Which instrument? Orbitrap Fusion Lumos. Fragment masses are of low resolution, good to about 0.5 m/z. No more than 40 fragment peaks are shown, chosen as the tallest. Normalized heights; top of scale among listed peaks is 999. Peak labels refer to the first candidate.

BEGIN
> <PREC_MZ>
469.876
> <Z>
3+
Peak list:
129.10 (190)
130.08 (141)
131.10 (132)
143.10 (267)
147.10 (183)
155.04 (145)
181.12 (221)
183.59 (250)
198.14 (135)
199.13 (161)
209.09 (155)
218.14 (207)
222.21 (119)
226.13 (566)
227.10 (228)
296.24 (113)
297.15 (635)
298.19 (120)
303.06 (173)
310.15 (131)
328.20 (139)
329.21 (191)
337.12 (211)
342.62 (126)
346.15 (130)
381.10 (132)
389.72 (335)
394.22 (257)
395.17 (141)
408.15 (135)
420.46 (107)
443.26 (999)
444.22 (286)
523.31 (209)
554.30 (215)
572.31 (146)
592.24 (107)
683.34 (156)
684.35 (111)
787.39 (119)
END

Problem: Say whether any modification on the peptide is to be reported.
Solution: Yes. On the peptide: phosphorylation on T4.

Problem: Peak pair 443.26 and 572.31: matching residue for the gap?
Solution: The distance between the peaks is 129.05, which fits the residue mass of glutamate (E), 129.04.

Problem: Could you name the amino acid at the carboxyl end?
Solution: The residue is lysine (K).

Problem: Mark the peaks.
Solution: 147.10 y1, 218.14 y2, 346.15 y3, 443.26 y4, 222.21 y4++, 572.31 y5, 787.39 y7, 143.10 b2, 129.10 y1-H2O, 328.20 y3-H2O, 329.21 y3-NH3, 554.30 y5-H2O, 683.34 y6-NH3, 297.15 b4-H3PO4, 394.22 b5-H3PO4 or y7++, 444.22 y4 13C

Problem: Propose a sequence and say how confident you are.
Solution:
  AAAT(ph)PESQEPQAK (confident, 98%)

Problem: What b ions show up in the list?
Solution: b2.